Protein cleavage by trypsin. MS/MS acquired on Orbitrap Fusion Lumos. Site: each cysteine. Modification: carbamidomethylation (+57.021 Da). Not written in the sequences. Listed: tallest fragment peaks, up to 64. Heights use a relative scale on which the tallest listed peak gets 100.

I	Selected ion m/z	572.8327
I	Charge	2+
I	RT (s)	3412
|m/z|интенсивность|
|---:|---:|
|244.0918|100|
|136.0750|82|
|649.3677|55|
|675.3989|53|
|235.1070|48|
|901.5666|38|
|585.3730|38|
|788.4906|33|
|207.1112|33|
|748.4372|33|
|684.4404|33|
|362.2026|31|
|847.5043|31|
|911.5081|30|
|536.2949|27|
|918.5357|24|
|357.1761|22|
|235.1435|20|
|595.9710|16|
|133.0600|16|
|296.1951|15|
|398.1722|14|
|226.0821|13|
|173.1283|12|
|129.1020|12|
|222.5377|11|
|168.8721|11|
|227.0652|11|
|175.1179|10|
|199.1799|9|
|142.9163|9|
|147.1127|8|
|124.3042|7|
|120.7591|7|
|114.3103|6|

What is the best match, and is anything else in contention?
DQLITVITNK
P(correct): 0.99

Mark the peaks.
y1: 147.11
y3: 362.20
y6: 675.40
y7: 788.49
y8: 901.57
b2: 244.09
b3: 357.18
y1-H2O: 129.10
b2-H2O: 226.08
b2-NH3: 227.07

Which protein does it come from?
DNA topoisomerase 4 subunit A (parC, P0C1U9), residues 651 to 660 (shared; other genes: 1).

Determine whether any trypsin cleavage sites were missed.
No site was missed.

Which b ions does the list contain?
b2 and b3.